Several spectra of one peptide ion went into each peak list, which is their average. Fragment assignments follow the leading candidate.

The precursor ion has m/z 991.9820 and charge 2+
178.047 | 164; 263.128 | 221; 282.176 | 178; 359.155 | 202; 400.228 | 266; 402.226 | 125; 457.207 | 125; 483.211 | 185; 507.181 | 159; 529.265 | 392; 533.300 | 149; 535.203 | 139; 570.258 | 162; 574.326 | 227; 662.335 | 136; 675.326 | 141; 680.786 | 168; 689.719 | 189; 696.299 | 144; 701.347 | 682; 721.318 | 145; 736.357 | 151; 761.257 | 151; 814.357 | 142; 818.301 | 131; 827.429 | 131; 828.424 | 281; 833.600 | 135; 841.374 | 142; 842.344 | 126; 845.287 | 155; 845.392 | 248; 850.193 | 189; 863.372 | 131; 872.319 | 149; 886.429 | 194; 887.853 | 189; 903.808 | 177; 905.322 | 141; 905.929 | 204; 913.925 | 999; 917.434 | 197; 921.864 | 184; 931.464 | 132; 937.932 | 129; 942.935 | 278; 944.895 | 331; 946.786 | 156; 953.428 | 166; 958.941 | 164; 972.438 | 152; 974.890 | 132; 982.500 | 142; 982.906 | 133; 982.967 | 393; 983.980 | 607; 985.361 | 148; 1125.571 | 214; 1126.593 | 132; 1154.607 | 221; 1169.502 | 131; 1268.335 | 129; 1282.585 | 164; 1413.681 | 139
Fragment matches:
400.228,y3+
529.265,y4+
701.347,y6+
1125.571,y10+
1413.681,y14+
913.925,y18++
570.258,b6+
1169.502,b13+
1282.585,b14+
696.299,b8-H2O+
982.967,p-H2O++
1126.593,y10+ isotope
Suggested sequence: VGPW[Oxidation]GGSGGSPVDITAEPQR
Est. probability: 90%
Modifications: oxidation on W4; Elemental formula: C85H131N25O30; Matched intensity: 29%

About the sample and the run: The analysed material came from Zea mays. Ion dissociation was performed by CID.